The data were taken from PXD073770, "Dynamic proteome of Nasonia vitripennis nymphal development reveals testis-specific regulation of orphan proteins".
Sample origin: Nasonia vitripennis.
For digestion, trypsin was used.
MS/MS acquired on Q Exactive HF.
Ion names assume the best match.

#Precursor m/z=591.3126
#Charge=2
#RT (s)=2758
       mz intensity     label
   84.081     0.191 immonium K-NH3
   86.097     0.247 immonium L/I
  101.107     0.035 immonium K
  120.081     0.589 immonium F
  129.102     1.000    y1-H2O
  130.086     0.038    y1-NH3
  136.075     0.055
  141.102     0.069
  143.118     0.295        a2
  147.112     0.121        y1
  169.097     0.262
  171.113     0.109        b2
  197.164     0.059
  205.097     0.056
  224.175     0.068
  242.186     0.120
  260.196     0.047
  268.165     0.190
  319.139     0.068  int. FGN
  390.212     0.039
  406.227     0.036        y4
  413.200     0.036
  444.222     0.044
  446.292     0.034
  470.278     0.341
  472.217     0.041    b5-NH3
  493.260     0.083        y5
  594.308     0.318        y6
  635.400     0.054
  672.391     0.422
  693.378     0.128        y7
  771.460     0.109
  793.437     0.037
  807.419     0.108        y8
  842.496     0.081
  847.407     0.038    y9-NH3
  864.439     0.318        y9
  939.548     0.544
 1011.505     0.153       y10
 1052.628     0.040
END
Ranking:
  GLFGNVTSSTAK [confident, 99%]
Chemical formula: C51H84N14O18
Bond coverage: 8 of 11
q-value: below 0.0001
From protein: AAA+ ATPase domain-containing protein (A0A7M7G7F1)
Position in protein: 270-281
Order not fixed by the main ion series: G1-L2, S9-A11
Likely also present: KLPAVPESVLK (2+), giving 242.19 b2 | 260.20 y2 | 672.39 y6 | 771.46 y7 | 842.50 y8 | 939.55 y9 | 1052.63 y10